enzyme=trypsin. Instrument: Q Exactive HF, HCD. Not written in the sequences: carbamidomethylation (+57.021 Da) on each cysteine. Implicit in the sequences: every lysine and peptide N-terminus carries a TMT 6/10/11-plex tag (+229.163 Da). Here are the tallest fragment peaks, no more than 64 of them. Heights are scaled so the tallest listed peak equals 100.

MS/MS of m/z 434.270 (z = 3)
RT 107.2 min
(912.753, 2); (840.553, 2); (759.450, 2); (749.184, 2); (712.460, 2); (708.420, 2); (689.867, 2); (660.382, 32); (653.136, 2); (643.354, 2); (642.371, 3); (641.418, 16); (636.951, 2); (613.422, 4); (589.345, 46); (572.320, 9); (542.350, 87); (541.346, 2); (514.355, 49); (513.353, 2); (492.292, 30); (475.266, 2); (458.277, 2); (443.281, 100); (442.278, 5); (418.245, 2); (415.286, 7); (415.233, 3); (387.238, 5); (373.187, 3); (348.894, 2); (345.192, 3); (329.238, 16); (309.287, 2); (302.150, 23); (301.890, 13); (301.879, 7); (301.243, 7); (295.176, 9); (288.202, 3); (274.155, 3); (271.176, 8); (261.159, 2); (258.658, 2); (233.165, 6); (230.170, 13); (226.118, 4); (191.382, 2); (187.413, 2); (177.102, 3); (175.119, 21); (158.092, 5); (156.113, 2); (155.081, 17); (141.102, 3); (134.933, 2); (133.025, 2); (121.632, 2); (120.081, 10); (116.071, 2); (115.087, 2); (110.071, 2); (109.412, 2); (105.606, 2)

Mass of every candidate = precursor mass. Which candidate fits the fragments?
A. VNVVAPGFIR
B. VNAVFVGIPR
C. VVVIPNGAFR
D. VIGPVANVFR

Selected: A, VNVVAPGFIR. Compare the matched b and y ions: 12 for A, 6 for B, 2 for C and 2 for D.

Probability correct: 99%
Assignments: imm F at 120.081, internal PG at 155.081, y1-NH3 at 158.092, y1 at 175.119, internal APG at 226.118, cleaved tag at 230.170, internal FI-CO at 233.165, internal FI at 261.159, y2-NH3 at 271.176, y2 at 288.202, y5^2+ at 295.176, a1 at 301.243, internal PGF at 302.150, b1 at 329.238, internal APGF at 373.187, internal PGFI at 415.233, a2 at 415.286, y3-NH3 at 418.245, b2 at 443.281, y4-NH3 at 475.266, y4 at 492.292, a3 at 514.355, b3 at 542.350, y5-NH3 at 572.320, y5 at 589.345, a4 at 613.422, b4 at 641.418, y6-NH3 at 643.354, y6 at 660.382, b5 at 712.460, y7 at 759.450